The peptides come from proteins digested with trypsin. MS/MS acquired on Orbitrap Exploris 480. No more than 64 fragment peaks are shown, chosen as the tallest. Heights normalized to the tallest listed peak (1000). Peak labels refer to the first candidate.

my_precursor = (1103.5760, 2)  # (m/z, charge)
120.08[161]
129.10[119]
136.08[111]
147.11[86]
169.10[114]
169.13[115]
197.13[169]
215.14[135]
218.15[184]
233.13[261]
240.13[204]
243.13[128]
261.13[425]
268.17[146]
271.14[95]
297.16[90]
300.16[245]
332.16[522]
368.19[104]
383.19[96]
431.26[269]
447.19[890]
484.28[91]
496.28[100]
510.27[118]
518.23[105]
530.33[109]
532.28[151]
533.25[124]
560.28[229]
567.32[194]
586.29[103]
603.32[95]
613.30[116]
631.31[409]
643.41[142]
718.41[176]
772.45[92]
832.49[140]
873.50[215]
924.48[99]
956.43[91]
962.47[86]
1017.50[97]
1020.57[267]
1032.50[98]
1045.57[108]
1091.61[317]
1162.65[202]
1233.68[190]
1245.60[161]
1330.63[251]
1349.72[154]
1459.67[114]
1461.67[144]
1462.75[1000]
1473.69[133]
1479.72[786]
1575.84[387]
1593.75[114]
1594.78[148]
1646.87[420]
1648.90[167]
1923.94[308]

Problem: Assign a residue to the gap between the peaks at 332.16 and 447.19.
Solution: Subtraction gives 115.03, which matches the residue mass of aspartate (D) (115.03).

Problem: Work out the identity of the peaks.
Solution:
1462.75,y14
447.19,b4
332.16,b3
261.13,b2
1646.87,y16
631.31,b6
1575.84,y15
1091.61,y10
431.26,y4
1020.57,y9
233.13,a2
300.16,internal LAD
560.28,b5
873.50,y8
1162.65,y11
567.32,b6-64
1233.68,y12
218.15,y2
197.13,b2-64
120.08,immonium F
532.28,a5
268.17,b3-64
643.41,y6
215.14,internal EL-28
243.13,internal EL
129.10,y1-18
613.30,b6-18
530.33,y5
496.28,b5-64
383.19,b4-64
603.32,a6
772.45,y7
147.11,y1

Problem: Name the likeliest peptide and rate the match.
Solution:
1) M[Oxidation]LADLAINDAAAFTELVNVAK (0.99)

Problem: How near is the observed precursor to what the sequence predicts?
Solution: Calculated m/z 1103.5748 implies an error of +1.1 ppm.

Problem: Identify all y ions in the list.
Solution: y1, y2, y4, y5, y6, y7, y8, y9, y10, y11, y12, y14, y15 and y16.